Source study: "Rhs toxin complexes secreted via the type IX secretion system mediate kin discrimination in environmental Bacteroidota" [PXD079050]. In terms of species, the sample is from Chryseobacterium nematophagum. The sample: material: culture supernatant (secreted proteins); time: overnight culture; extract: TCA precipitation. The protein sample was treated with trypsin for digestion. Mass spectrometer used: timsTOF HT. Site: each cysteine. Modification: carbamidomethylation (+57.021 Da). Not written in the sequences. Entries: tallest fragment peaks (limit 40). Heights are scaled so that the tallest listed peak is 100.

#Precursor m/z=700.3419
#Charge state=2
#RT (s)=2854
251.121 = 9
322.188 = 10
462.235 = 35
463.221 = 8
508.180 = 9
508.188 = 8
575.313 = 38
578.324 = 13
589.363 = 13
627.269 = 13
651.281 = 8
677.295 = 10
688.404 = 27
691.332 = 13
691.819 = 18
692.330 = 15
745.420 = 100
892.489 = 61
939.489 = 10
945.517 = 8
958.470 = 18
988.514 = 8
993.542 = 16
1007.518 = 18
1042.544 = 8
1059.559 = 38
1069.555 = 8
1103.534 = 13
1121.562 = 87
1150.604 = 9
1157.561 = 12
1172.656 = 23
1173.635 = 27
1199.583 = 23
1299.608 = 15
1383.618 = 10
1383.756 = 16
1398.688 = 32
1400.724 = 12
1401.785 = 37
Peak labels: {"251.121": "a2", "462.235": "y4", "508.188": "b4", "575.313": "y5", "688.404": "y6", "691.332": "precursor-H2O^2", "691.819": "precursor-NH3^2", "745.420": "y7", "892.489": "y8", "1007.518": "y9", "1103.534": "y10-H2O", "1121.562": "y10"}
Peptide candidates:
* FMNDFGLITARD, probability 0.99
Mods: none; Elemental formula: C62H94N16O19S; Share of listed intensity explained: 50%; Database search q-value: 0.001; Termini: one end was not made by the enzyme